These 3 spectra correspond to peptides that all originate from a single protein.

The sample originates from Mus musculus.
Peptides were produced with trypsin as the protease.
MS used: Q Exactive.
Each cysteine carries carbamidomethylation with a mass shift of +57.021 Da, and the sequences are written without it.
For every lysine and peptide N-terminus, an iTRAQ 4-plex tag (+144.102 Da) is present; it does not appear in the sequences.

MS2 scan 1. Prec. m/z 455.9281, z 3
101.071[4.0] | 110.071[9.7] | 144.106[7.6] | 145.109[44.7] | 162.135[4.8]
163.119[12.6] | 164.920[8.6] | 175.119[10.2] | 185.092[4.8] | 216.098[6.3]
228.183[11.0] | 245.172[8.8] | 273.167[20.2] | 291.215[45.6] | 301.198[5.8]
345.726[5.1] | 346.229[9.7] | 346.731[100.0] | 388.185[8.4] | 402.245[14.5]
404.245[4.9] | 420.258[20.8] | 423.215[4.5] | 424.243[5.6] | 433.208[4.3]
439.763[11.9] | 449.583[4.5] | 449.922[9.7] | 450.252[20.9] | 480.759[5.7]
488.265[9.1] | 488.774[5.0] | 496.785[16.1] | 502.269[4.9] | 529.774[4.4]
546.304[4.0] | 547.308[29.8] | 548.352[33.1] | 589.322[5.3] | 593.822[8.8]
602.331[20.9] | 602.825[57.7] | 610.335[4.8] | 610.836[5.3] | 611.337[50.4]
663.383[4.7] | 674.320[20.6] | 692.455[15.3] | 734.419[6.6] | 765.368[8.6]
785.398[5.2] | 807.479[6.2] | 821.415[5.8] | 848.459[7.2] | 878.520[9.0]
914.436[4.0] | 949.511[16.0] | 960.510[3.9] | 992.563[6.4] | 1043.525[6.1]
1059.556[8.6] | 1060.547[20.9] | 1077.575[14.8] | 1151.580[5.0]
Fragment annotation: 291.215 is y1, 420.258 is y2, 692.455 is y3, 346.731 is y3^2, 807.479 is y4, 404.245 is y4^2, 878.520 is y5, 439.763 is y5^2, 992.563 is y6, 496.785 is y6^2, 547.308 is y7^2, 273.167 is b1, 674.320 is b5, 402.245 is y2-H2O, 529.774 is b7-NH3^2, 245.172 is a1, 449.922 is prec-H2O^3, 450.252 is prec-NH3^3, 216.098 is int. TN, 101.071 is imm(Q), 145.109 is intact tag
Peptide call: QTNADKEK (confidence 0.99)

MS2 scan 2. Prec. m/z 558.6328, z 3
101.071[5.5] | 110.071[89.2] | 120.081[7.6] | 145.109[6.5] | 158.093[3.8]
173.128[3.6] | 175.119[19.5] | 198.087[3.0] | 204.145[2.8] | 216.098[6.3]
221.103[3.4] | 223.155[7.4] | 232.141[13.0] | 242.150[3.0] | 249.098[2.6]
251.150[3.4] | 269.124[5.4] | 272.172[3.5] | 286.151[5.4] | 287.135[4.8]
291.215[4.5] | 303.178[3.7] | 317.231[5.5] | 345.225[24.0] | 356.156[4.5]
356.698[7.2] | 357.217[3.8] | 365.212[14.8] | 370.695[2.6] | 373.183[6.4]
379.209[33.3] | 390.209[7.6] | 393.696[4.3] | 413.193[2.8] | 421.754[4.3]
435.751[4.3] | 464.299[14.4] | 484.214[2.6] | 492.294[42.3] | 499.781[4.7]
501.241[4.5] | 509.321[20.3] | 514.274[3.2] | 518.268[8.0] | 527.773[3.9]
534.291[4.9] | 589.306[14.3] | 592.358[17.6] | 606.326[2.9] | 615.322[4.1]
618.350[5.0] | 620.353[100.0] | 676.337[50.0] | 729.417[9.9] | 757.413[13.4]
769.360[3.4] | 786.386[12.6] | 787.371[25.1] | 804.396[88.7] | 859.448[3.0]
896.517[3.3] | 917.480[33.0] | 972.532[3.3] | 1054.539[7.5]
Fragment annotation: 175.119 is y1, 303.178 is y2, 390.209 is y3, 518.268 is y4, 589.306 is y5, 676.337 is y6, 804.396 is y7, 917.480 is y8, 1054.539 is y9, 527.773 is y9^2, 232.141 is b1, 345.225 is b2, 492.294 is b3, 620.353 is b4, 757.413 is b5, 379.209 is b5^2, 435.751 is b6^2, 499.781 is b7^2, 158.093 is y1-NH3, 286.151 is y2-NH3, 373.183 is y3-NH3, 501.241 is y4-NH3, 786.386 is y7-H2O, 787.371 is y7-NH3, 393.696 is y7-H2O^2, 370.695 is b5-NH3^2, 534.291 is b8-H2O^2, 204.145 is a1, 317.231 is a2, 464.299 is a3, 592.358 is a4, 729.417 is a5, 198.087 is int. QS-H2O, 216.098 is int. QS, 223.155 is int. HI-CO, 242.150 is int. IQ, 251.150 is int. HI, 269.124 is int. QSA-H2O, 287.135 is int. QSA, 413.193 is int. FQH, 101.071 is imm(Q), 110.071 is imm(H), 120.081 is imm(F), 145.109 is intact tag
Peptide call: SIFQHIQSAQSQR (confidence 0.99)

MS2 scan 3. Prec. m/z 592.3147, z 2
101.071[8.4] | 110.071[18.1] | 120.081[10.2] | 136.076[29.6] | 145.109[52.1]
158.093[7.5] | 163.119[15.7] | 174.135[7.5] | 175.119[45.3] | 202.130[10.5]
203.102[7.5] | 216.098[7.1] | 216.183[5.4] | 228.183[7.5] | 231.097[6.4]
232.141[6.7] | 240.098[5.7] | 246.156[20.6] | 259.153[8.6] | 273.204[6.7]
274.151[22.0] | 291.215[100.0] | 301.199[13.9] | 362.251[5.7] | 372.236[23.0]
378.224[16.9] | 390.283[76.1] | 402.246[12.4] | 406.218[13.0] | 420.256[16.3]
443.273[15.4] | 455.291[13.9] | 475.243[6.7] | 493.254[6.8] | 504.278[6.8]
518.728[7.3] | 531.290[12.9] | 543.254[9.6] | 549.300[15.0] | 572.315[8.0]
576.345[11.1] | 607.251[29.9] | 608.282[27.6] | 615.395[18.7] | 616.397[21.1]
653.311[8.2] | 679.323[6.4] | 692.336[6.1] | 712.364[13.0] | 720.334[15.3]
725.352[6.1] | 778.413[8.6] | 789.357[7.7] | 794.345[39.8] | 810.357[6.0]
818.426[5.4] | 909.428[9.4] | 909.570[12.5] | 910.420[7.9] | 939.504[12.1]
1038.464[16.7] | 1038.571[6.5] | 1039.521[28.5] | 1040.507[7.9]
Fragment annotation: 291.215 is y1, 390.283 is y2, 576.345 is y4, 778.413 is y6, 202.130 is b1, 259.153 is b2, 406.218 is b3, 493.254 is b4, 608.282 is b5, 679.323 is b6, 794.345 is b7, 273.204 is y1-H2O, 475.243 is b4-H2O, 174.135 is a1, 378.224 is a3, 120.081 is imm(F), 145.109 is intact tag
Peptide call: GGFSDADVK (confidence 0.99)

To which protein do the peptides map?
Thyroid hormone receptor-associated protein 3 (Thrap3, Q569Z6).

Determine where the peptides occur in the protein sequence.
QTNADKEK (364-371), GGFSDADVK (376-384), SIFQHIQSAQSQR (606-618).

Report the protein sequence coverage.
Residue count: 30 covered of 951 total (3%).